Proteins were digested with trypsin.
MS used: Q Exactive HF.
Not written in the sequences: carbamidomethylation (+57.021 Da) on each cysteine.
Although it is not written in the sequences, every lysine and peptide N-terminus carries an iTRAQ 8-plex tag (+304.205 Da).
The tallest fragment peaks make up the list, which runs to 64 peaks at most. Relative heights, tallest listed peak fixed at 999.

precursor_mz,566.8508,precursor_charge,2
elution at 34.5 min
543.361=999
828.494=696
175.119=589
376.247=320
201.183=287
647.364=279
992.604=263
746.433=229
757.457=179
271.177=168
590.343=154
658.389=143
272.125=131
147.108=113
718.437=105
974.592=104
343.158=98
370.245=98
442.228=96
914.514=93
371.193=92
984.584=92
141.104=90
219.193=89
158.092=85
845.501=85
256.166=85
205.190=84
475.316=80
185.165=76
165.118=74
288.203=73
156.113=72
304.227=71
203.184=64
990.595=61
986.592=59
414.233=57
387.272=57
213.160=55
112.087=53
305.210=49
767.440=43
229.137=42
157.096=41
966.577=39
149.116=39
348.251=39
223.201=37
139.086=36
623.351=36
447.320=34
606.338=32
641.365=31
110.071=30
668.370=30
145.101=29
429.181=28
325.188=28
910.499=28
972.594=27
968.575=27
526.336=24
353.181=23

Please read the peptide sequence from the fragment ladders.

With a charge of 2+, the precursor at m/z 566.8508 amounts to 1131.687 Da as a neutral molecule.

y ladder as read from the C-terminus, with water plus a proton (19.018) as the base:
y1 175.119: +156.101 = R
y2 288.203: +113.084 = L/I
y3 387.272: +99.069 = V
y ion 543.361: +156.089 = a mass that would fit R, or G + V
y ion 658.389: +115.028 = D
y ion 757.457: +99.068 = V
Remainder from the last y ion to MH+: 375.24 = A with the terminal +304.21

b series, N-terminal residue first, counted from a proton (1.007):
b1 376.247: +375.240 = A with the terminal +304.21
b2 475.316: +99.069 = V
b3 590.343: +115.027 = D
b4 647.364: +57.021 = G
b5 746.433: +99.069 = V
b6 845.501: +99.068 = V
Subtract the last b ion from the whole peptide (MH+, less water): 269.18 = a mass that would fit L/I + R

The matched sequence, AVDGVVIR, has a theoretical mass of 1131.692 Da. Caveat: nothing in these steps tells L from I.

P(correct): 99%
Peaks accounted for: y1 = 175.119, y2 = 288.203, y3 = 387.272, y5 = 543.361, y6 = 658.389, y7 = 757.457, b1 = 376.247, b2 = 475.316, b3 = 590.343, b4 = 647.364, b5 = 746.433, b6 = 845.501, y1-NH3 = 158.092, y2-NH3 = 271.177, y3-NH3 = 370.245, y5-NH3 = 526.336, y6-NH3 = 641.365, a1 = 348.251, a2 = 447.320, a5 = 718.437, internal GV = 157.096, internal VI-CO = 185.165, internal VI = 213.160, internal GVV = 256.166, internal VDG = 272.125, internal VDGV = 371.193, immonium R-NH3 = 112.087, tag ion = 305.210